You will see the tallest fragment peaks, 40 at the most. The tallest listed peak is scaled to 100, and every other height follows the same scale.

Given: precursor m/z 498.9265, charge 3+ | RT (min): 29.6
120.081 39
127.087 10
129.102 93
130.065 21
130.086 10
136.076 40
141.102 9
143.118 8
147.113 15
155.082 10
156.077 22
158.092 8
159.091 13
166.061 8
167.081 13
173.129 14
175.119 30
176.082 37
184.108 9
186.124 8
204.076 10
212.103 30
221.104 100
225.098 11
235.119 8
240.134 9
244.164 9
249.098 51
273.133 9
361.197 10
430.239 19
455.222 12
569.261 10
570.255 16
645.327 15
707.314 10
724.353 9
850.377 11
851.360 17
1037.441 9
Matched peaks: 175.12: y1 +R, 430.24: y4 +GPT, 645.33: y7 +GGT, 361.20: b7^2+, 158.09: y1-17
Candidates: {"QIHSIAAEGGTGPTR": "fairly high"}
PTMs: none; Calculated monoisotopic mass: 1493.7587 Da; Share of listed intensity explained: 10%; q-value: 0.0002; Measured neutral mass: 1493.758 Da; Stretches of unproven order: Q1-A7, G9-T11, G12-T14

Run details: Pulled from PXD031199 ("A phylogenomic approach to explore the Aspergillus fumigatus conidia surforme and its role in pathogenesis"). Sample conditions: material: conidial surface peptides (trypsin shaving); medium: potato dextrose agar. Proteins were digested with trypsin. Instrument: Q Exactive HF.